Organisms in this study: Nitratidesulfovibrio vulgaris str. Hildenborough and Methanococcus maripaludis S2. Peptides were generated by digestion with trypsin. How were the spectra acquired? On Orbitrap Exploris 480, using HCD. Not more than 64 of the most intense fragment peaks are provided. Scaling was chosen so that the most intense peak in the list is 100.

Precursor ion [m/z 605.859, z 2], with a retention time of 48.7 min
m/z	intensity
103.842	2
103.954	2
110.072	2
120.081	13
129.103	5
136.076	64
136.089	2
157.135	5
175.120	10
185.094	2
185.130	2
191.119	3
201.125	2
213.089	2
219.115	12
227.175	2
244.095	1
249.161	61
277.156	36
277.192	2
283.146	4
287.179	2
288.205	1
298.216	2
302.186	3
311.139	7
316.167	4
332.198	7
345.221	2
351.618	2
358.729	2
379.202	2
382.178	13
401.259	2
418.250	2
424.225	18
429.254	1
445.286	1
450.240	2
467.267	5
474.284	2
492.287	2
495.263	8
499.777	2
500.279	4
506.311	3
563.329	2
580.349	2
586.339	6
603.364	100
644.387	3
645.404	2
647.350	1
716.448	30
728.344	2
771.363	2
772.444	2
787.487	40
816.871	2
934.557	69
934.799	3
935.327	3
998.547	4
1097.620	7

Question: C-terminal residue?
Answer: Residue: arginine (R).

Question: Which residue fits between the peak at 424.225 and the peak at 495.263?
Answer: Here the gap is 71.038, a match for alanine (A) with its residue mass of 71.037.

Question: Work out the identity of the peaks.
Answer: y5 603.364, y8 934.557, immonium Y 136.076, a2 249.161, y7 787.487, b2 277.156, y6 716.448, b3 424.225, immonium F 120.081, int. YFA 382.178, int. FA 219.115, y1 175.120, b4 495.263, int. FAL 332.198, y9 1097.620, int. YF 311.139, y5-17 586.339, a4 467.267, int. AL-28 157.135, int. YF-28 283.146, int. PAF 316.167, int. FA-28 191.119, y5^2 302.186, y4 506.311, y6^2 358.729, int. AL 185.130, y3-17 418.250, y2 288.205, int. FALP 429.254

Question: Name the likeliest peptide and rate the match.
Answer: LYFALPAFLR
Confidence in the match: 99%